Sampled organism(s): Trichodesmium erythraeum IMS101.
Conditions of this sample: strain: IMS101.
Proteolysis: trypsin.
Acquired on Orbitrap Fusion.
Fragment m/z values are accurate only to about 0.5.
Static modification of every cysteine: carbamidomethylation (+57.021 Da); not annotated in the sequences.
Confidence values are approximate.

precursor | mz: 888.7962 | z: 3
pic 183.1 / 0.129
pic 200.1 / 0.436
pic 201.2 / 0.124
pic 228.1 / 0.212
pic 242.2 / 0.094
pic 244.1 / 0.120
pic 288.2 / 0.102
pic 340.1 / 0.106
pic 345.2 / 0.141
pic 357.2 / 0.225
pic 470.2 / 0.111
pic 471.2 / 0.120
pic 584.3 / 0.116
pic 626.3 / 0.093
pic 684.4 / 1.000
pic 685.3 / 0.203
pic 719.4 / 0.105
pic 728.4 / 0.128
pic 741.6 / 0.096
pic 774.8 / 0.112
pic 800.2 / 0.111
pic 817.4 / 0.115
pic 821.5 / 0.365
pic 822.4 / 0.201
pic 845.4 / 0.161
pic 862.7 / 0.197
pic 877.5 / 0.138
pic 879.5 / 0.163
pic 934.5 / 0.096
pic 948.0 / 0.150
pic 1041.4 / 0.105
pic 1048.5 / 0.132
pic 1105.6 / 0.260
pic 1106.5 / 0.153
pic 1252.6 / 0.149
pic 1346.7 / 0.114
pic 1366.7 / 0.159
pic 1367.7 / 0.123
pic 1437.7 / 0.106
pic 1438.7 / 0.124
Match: NLENLSVSEIQANFGNLHPLEGLR - 99%
Formula: C116H186N34O38 | Error: +0.0 ppm | Cleavages seen: 15 of 23 | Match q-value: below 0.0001 | Organism: Trichodesmium erythraeum | Order not shown by the fragments: N1-L2, S6-V7, S8-Q11, P19-E21, L23-R24
Interpreted peaks:
* 288.2 = y2
* 345.2 = y3
* 684.4 = y6
* 821.5 = y7
* 934.5 = y8
* 1048.5 = y9
* 1105.6 = y10
* 1252.6 = y11
* 1366.7 = y12
* 1437.7 = y13
* 719.4 = y13²⁺
* 948.0 = y17²⁺
* 1041.4 = y19²⁺
* 228.1 = b2
* 357.2 = b3
* 471.2 = b4
* 584.3 = b5
* 340.1 = b3-NH3
* 200.1 = a2
* 685.3 = y6+i
* 822.4 = y7+i
* 1106.5 = y10+i
* 1367.7 = y12+i